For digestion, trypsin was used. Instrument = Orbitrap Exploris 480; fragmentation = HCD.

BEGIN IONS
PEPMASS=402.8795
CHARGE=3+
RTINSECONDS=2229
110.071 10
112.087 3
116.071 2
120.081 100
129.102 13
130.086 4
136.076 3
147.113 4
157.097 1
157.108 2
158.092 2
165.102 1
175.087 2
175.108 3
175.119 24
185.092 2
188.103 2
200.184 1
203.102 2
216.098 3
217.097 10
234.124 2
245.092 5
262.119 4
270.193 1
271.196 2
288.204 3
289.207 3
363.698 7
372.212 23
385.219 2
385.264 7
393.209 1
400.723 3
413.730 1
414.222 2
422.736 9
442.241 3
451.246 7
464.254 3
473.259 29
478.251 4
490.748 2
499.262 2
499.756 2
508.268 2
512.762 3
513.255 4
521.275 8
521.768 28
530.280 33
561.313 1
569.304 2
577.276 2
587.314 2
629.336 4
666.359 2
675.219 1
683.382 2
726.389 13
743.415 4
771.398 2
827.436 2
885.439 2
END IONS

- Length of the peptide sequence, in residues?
  Residue count: 10.

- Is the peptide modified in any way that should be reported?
  None.

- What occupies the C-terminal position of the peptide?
  R (arginine).

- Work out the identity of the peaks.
  175.119 -> y1 +R, 743.415 -> y6, 372.212 -> y6^2+, 422.736 -> y7^2+ +T, 473.259 -> y8^2+ +T, 530.280 -> y9^2+ +N, 262.119 -> b2 +FN, 157.108 -> y1-H2O, 158.092 -> y1-NH3, 385.219 -> y3-H2O, 629.336 -> y5-NH3, 726.389 -> y6-NH3, 363.698 -> y6-NH3^2+, 827.436 -> y7-NH3, 413.730 -> y7-H2O^2+, 414.222 -> y7-NH3^2+, 464.254 -> y8-H2O^2+, 521.275 -> y9-H2O^2+, 521.768 -> y9-NH3^2+, 245.092 -> b2-NH3, 234.124 -> a2, 157.097 -> int. PS-CO, 175.108 -> int. TT-CO, 185.092 -> int. PS, 188.103 -> int. NT-CO, 203.102 -> int. TT, 216.098 -> int. NT, 442.241 -> int. TPSR, 569.304 -> int. PSRVE, 112.087 -> immonium R-NH3, 120.081 -> immonium F

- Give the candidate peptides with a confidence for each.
  FNTTPSRVER
ID confidence: 0.99

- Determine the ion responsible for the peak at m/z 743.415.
  The peak at m/z 743.415 belongs to y6, i.e. the last 6 residues (PSRVER), charge 1+.

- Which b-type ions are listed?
  b2.